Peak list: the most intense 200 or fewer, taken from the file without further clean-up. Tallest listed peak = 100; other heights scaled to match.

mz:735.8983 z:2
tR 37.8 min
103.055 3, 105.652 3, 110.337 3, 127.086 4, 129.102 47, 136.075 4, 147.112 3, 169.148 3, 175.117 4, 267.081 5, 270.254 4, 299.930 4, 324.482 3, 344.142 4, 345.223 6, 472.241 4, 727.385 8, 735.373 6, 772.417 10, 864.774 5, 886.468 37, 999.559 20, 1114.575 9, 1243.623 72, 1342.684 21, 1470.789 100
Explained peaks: y1 = 175.117, internal-VED = 344.142, y3 = 345.223, b4 = 472.241, precursor-NH3^2+ = 727.385, y7 = 772.417, y8 = 886.468, y9 = 999.559, y10 = 1114.575, y11 = 1243.623, y12 = 1342.684, precursor = 1470.789
Top candidate: KVEDLNGQIEGLR (0.99)
Mods: none; Chemical formula: C62H107N19O22; Calculated mass: 1469.7838 Da; Precursor error: -1.2 ppm; Bonds covered: 8 of 12; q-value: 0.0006; Observed mass: 1469.782 Da; Stretches of unproven order: G7-E10, G11-L12

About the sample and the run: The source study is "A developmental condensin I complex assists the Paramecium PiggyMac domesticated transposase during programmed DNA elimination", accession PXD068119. Species sampled: Paramecium tetraurelia. Digestion was done with trypsin. These spectra were measured on timsTOF Pro 2.